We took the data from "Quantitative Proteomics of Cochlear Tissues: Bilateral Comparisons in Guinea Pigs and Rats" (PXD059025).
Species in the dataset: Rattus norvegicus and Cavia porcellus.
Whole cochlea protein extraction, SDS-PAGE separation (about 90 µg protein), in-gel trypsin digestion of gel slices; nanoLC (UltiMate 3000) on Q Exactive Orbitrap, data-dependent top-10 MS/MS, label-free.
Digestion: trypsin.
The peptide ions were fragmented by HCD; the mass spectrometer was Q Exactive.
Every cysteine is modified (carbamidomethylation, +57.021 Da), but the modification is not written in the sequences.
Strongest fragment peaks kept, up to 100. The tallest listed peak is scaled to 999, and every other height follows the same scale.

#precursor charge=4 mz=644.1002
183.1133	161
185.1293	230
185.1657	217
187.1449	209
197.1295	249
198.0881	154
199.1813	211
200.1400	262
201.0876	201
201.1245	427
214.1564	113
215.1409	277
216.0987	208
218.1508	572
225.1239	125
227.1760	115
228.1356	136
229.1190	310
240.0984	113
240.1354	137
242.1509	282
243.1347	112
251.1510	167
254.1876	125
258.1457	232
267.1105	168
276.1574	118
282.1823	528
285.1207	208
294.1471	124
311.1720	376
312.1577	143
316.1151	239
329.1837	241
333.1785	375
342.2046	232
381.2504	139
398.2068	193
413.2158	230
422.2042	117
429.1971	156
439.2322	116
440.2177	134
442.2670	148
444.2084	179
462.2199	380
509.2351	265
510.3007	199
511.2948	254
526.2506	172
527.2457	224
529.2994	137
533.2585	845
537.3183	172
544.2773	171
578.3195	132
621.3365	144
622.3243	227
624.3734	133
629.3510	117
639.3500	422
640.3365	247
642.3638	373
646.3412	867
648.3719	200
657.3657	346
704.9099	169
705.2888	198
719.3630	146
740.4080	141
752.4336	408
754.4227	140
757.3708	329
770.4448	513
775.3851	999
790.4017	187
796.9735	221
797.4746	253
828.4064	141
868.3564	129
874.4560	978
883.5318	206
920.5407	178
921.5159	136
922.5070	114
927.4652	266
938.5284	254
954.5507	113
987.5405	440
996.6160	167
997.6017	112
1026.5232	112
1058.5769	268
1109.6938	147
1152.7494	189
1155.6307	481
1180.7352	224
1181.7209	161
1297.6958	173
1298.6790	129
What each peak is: y2 276.1574, y3 413.2158, y10^2 648.3719, y11^2 704.9099, y13^2 796.9735, b2 201.1245, b6 705.2888, b7 868.3564, y2-H2O 258.1457, b2-H2O 183.1133, y13^2 13C 797.4746
First choice: LSCTENYLALILNRLCILHEK (good, 90%)
Mods: only the fixed ones
Formula: C113H189N31O33S2
Monoisotopic mass: 2572.3506 Da
Error: +8.2 ppm
Bond coverage: 8 of 20
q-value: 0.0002
Protein match: Albumin (ALB, Q6WDN9)
Order taken from the database: L1-S2, C3-N6, A9-L10, L12-L18, E20-K21